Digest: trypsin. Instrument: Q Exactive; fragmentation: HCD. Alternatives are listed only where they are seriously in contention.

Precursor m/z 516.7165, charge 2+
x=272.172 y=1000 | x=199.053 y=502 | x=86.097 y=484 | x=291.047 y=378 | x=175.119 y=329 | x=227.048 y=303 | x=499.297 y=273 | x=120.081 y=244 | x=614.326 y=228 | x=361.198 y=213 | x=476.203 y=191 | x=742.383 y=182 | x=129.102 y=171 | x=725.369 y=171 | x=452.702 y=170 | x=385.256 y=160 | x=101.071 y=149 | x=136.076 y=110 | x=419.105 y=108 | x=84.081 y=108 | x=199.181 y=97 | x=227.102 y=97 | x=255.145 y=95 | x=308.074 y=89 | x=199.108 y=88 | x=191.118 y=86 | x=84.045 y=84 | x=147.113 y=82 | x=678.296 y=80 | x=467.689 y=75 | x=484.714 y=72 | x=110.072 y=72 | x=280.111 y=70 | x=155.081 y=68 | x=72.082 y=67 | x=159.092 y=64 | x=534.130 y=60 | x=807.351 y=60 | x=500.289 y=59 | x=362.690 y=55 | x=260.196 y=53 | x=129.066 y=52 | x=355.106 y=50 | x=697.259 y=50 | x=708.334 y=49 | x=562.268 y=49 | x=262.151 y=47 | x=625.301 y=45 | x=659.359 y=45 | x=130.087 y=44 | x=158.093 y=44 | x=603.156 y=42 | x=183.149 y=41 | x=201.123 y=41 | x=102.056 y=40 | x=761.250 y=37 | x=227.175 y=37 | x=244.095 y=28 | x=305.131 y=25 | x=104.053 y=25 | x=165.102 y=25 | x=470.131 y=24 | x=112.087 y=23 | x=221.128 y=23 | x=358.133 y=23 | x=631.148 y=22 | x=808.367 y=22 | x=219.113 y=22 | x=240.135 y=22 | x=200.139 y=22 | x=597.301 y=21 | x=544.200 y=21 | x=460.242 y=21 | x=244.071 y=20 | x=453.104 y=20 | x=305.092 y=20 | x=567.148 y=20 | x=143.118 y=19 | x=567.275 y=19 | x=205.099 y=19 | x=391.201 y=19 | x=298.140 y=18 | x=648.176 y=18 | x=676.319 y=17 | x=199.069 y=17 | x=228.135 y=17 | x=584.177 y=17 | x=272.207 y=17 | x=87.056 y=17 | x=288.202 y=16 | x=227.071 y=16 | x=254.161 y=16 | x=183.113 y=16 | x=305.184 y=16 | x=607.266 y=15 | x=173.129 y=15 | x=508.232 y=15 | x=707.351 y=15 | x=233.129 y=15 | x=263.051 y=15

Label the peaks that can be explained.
{"175.12": "y1", "272.17": "y2", "385.26": "y3", "499.30": "y4", "614.33": "y5", "742.38": "y6", "291.05": "b2", "419.11": "b3", "534.13": "b4", "648.18": "b5", "158.09": "y1-NH3", "254.16": "y2-H2O", "255.15": "y2-NH3", "597.30": "y5-NH3", "362.69": "y6-H2O^2", "227.05": "b2-CH4SO", "355.11": "b3-CH4SO", "470.13": "b4-CH4SO", "584.18": "b5-CH4SO", "631.15": "b5-NH3", "697.26": "b6-CH4SO", "263.05": "a2", "484.71": "prec-CH4SO^2", "200.14": "int NL-CO", "228.14": "int NL", "358.13": "int QDN", "84.05": "immonium Q-NH3", "86.10": "immonium L/I", "87.06": "immonium N", "101.07": "immonium Q", "104.05": "immonium M", "112.09": "immonium R-NH3"}

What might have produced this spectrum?
C[Pyro-carbamidomethyl]M[Oxidation]QDNLPR [good, 90%]